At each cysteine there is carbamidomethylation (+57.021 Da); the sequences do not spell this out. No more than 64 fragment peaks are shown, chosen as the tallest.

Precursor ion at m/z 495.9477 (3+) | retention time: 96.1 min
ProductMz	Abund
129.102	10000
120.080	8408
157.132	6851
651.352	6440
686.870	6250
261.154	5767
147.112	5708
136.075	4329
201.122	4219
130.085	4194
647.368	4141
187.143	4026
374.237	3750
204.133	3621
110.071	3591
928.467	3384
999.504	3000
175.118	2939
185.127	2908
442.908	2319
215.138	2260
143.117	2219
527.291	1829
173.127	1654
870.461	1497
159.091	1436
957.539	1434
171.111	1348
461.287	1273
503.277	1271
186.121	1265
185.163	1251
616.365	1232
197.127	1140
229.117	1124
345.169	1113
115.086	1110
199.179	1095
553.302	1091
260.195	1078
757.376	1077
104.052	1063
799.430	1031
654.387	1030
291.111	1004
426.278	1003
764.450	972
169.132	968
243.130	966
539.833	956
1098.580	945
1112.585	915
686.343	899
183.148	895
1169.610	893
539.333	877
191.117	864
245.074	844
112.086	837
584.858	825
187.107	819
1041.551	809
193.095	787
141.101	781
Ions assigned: y1 +K = 147.112; y2 +G = 204.133; y3 +G = 261.154; y4 +L = 374.237; y5 +E = 503.277; y6 +L = 616.365; y9 +PIM = 957.539; y12^2 +GMR = 651.352; y13^2 +A = 686.870; b2 +LA = 185.127; b8 = 870.461; b10 +LE = 1112.585; y1-H2O = 129.102; y1-NH3 = 130.085; y2-H2O = 186.121; y2-NH3 = 187.107; a2 = 157.132; internal GMR = 345.169; immonium M = 104.052; immonium R-NH3 = 112.086
Candidate sequences: {"LAGMRPIMLELGGK": 0.99}
Monoisotopic mass: 1484.8207 Da
Explained intensity: 46%
Bond coverage: 9 of 13
Precursor neutral mass: 1484.821 Da

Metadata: Proteins were cut into peptides with trypsin. The measurements used Q Exactive Plus as the mass spectrometer and HCD for fragmentation.